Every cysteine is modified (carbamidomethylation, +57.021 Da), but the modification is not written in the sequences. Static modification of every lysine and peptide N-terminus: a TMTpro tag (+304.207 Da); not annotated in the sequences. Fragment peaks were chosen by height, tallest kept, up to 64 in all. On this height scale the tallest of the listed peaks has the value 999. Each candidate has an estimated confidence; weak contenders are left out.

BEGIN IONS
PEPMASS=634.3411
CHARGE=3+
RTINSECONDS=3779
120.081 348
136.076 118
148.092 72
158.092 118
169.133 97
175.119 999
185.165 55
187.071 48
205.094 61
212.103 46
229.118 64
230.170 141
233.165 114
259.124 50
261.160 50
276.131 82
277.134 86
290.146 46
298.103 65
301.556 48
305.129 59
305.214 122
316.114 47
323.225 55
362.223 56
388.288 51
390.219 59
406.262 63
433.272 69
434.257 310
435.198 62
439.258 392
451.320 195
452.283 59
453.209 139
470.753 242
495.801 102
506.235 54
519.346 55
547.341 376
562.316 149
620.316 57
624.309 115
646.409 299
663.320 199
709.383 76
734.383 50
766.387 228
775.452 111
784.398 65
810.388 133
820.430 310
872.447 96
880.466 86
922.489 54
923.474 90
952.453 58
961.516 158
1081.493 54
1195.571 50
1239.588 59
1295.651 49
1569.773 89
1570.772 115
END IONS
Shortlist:
#1 ELVEADLFARYDR, secure
PTMs: only the fixed ones; Molecular formula: C79[13C]7H134N20[15N]2O26; Share of listed intensity explained: 57%; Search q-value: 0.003; Order not shown by the fragments: A5-D6, L7-R10
Peaks accounted for: y1 at 175.119 | y2 at 290.146 | y3 at 453.209 | y7²⁺ at 470.753 | y12²⁺ at 734.383 | b1 at 434.257 | b2 at 547.341 | b3 at 646.409 | b4 at 775.452 | b6 at 961.516 | y1-NH3 at 158.092 | y3-H2O at 435.198 | y5-NH3 at 663.320 | y6-NH3 at 810.388 | y7-H2O at 922.489 | y7-NH3 at 923.474 | a1 at 406.262 | a2 at 519.346 | internal AD at 187.071 | internal VE at 229.118 | internal LF-CO at 233.165 | internal LF at 261.160 | internal EAD-H2O at 298.103 | internal EAD at 316.114 | internal ARYD at 506.235 | imm F at 120.081 | imm Y at 136.076 | cleaved tag at 305.214

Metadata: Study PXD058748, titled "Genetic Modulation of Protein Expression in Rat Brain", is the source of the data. Species sampled: Rattus norvegicus. Recorded for this sample: material: whole brain. Digestion was done with trypsin. Mass spectrometer Orbitrap Fusion, fragmentation HCD.